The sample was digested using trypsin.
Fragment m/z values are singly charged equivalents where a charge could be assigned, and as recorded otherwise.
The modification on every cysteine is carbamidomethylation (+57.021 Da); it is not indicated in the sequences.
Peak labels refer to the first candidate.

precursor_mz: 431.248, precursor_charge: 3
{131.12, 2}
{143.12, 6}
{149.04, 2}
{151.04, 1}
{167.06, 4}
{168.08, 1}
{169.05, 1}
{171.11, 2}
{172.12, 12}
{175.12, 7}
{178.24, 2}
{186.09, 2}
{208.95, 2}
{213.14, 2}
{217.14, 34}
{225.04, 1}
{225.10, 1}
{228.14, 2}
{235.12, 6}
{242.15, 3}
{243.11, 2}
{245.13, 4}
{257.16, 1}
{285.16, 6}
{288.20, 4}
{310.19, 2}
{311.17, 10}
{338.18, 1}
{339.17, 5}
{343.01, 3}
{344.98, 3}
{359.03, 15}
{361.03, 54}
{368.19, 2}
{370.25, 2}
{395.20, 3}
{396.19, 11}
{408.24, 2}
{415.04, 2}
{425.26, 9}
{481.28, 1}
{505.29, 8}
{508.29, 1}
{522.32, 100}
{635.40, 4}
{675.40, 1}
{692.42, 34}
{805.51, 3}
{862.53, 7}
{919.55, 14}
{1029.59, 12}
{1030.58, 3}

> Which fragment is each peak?
143.12 → int(GI-CO)
171.11 → int(GI)
175.12 → y1
186.09 → int(QG)
213.14 → y3 2+
217.14 → a2
228.14 → int(GGI)
235.12 → int(PH)
242.15 → int(LQ)
243.11 → int(QGG)
245.13 → b2
285.16 → int(GGIG)
288.20 → y2
408.24 → y3-NH3
425.26 → y3
505.29 → y4-NH3
522.32 → y4
635.40 → y5
675.40 → y6-NH3
692.42 → y6
805.51 → y7
862.53 → y8
919.55 → y9
1030.58 → y10-NH3

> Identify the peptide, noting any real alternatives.
MLQGGIGIPHIR
Posterior probability: 99%